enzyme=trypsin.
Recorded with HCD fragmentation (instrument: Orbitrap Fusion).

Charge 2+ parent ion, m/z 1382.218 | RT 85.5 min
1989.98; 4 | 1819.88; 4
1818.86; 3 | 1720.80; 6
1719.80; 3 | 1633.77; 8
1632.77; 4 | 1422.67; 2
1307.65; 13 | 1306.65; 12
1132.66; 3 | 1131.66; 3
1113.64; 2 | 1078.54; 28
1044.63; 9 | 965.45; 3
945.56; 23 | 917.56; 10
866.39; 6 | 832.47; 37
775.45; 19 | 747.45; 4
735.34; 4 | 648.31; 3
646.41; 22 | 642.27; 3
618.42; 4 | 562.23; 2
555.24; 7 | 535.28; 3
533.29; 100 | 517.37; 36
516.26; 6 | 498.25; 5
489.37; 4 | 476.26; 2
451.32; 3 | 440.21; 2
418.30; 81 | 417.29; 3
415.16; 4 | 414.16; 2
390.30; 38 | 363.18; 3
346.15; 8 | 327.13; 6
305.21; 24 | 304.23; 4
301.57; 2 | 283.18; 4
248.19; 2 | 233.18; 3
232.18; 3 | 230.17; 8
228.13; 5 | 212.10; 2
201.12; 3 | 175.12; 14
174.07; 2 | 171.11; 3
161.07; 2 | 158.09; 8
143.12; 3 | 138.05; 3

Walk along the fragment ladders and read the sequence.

The precursor m/z of 1382.218 at charge 2+ translates to a neutral mass of 2762.421 Da.

Series: y; read from: C-terminus; start: water plus a proton (19.018):
y1 175.12: +156.10 = R
y3 363.18: +188.06 = a gap that fits G + M, or S + T (order open)
y4 476.26: +113.08 = L/I
y5 533.29: +57.03 = G
y6 648.31: +115.02 = D
y7 735.34: +87.03 = S
y8 866.39: +131.05 = M
y9 965.45: +99.06 = V
y10 1078.54: +113.09 = L/I
y12 1306.65: +228.11 = a gap that fits D + L/I, or E + V, or M + P (order open)
y? 1632.77: +326.12 = maybe Y + Y
y? 1719.80: +87.03 = S
y? 1818.86: +99.06 = V
Subtract the last y ion from the whole peptide (MH+): 944.57 = a stretch of undetermined residues

b ions read from the N-terminal end; the starting point is a proton (1.007):
b1 418.30: +417.29 = L/I with the terminal +304.21
b2 517.37: +99.07 = V
b3 646.41: +129.04 = E
b4 775.45: +129.04 = E
b5 832.47: +57.02 = G
b6 945.56: +113.09 = L/I
b7 1044.63: +99.07 = V
b8 1131.66: +87.03 = S

Putting the steps together: [+304.2071]-LVEEGLVS(326.12 Da)(228.11 Da)LVMSDGL(188.06 Da)R. This is not a full sequence. Read L as L or I.

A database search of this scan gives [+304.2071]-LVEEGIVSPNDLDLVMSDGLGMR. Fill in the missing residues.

The gap of 326.12 is PND, calculated 326.123.
The gap of 228.11 is LD, calculated 228.111.
The gap of 188.06 is GM, calculated 188.062.
The whole peptide comes to 2762.416 Da, against 2762.421 measured.

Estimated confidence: 0.99
Identified fragments: [(143.12, "internal-GI-CO"), (158.09, "y1-NH3"), (171.11, "internal-GI"), (175.12, "y1"), (212.10, "internal-PN"), (228.13, "internal-GLG"), (305.21, "tag ion"), (327.13, "internal-PND"), (346.15, "y3-NH3"), (363.18, "y3"), (390.30, "a1"), (414.16, "internal-SPND"), (418.30, "b1"), (440.21, "internal-PNDL"), (476.26, "y4"), (489.37, "a2"), (516.26, "y5-NH3"), (517.37, "b2"), (533.29, "y5"), (555.24, "internal-PNDLD"), (618.42, "a3"), (646.41, "b3"), (648.31, "y6"), (735.34, "y7"), (747.45, "a4"), (775.45, "b4"), (832.47, "b5"), (866.39, "y8"), (917.56, "a6"), (945.56, "b6"), (965.45, "y9"), (1044.63, "b7"), (1078.54, "y10"), (1113.64, "b8-H2O"), (1131.66, "b8"), (1132.66, "b8 iso1"), (1306.65, "y12"), (1307.65, "y12 iso1"), (1632.77, "y15"), (1633.77, "y15 iso1"), (1719.80, "y16"), (1720.80, "y16 iso1"), (1818.86, "y17"), (1819.88, "y17 iso1")]